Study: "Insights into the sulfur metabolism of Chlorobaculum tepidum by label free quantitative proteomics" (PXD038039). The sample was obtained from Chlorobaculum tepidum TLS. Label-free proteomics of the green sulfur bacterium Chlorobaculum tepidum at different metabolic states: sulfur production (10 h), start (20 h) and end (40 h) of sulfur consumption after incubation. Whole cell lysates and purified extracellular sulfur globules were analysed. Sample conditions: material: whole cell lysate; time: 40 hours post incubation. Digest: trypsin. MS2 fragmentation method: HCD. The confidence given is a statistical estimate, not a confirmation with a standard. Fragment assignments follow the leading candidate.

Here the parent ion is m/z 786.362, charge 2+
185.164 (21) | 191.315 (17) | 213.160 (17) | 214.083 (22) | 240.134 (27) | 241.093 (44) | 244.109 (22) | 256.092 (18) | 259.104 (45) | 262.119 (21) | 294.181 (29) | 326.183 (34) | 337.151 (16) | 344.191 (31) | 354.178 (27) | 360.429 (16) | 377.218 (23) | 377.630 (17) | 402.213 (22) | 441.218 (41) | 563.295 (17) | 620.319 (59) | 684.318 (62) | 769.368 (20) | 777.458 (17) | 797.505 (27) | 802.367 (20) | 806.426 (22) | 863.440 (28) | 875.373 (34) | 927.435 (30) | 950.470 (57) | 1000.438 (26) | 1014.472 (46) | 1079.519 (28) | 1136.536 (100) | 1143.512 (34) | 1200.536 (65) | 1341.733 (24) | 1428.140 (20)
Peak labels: 294.181 [y_2 +FK] | 441.218 [y_3 +M(ox)] | 684.318 [y_5 +GW] | 927.435 [y_8 +GSV] | 1014.472 [y_9 +S] | 1143.512 [y_10 +E] | 1200.536 [y_11 +G] | 259.104 [b_4] | 377.218 [y_3-64] | 563.295 [y_4-64] | 620.319 [y_5-64] | 806.426 [y_7-64] | 863.440 [y_8-64] | 950.470 [y_9-64] | 1079.519 [y_10-64] | 1136.536 [y_11-64] | 241.093 [b_4-18] | 354.178 [b_5-18]
Assignment: GGGSLGESGSVGWM(ox)FK (very strong, 99%)
Modified residues: oxidation on M14
Intensity explained: 61%
Protein: Probable transcriptional regulatory protein CT1665 (CT1665, Q8KBW7)
Residues: 120-135
Protein's organism: Chlorobaculum tepidum
Stretches of unproven order: G1-S4, G9-V11, G12-W13, F15-K16